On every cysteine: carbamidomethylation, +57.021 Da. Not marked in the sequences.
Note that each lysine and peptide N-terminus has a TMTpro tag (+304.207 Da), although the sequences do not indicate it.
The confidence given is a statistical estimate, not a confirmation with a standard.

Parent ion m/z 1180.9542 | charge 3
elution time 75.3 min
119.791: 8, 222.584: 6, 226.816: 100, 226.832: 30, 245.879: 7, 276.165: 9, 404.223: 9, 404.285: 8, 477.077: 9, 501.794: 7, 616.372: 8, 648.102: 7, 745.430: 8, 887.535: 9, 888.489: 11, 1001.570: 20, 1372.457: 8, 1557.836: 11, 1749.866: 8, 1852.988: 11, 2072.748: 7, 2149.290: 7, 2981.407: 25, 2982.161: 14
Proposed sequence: VQNNQISGGQLGGMPQAADQQLNASIIVQTR
ID confidence: strong
Competing matches: none in contention
Modifications: only the fixed ones
Elemental formula: C142[13C]7H251N45[15N]2O50S
Precursor mass error: -0.9 ppm
Bond coverage: 9 of 30
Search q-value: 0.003
Neutral mass: 3539.841 Da
Assignments: y2 +TR at 276.165; y3 +Q at 404.223; y5 +IV at 616.372; y8 +ASI at 887.535; y17 at 1852.988; b1 +V at 404.285; b5 at 888.489; b6 +I at 1001.570; b13 at 1557.836

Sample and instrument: Digestion: trypsin. The instrument used was Orbitrap Fusion Lumos.